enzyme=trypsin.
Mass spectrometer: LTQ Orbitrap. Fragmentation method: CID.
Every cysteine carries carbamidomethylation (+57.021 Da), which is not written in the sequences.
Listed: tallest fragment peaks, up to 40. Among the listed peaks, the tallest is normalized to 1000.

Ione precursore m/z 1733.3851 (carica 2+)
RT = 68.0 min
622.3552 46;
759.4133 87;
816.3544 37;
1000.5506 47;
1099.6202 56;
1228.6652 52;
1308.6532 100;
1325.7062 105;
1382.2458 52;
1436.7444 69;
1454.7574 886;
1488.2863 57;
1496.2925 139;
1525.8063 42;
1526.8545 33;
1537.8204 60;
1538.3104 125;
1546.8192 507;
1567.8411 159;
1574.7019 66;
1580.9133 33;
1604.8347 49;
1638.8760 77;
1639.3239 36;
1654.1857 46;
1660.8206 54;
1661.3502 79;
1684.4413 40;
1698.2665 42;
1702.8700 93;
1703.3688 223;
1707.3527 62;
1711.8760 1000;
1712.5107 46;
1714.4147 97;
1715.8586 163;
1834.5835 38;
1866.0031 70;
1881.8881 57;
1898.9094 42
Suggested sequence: [Carbamyl]-TNDTPMIGTLAGANSLLNALPEEVIQHTFNLK
Estimated probability: 0.30
Fragment matches:
mz,ion
622.3552,y5
759.4133,y6 +H
1000.5506,y8 +IQ
1099.6202,y9 +V
1228.6652,y10 +E
1454.7574,y12 +PE
1567.8411,y13 +L
1638.8760,y14 +A
1866.0031,y16 +LN
1325.7062,y25++
1382.2458,y26++ +I
1496.2925,y28++ +PM
1546.8192,y29++ +T
1661.3502,y31++ +ND
816.3544,b7
1898.9094,b19
1436.7444,y12-H2O
1537.8204,y29-H2O++
1538.3104,y29-NH3++
1881.8881,b19-NH3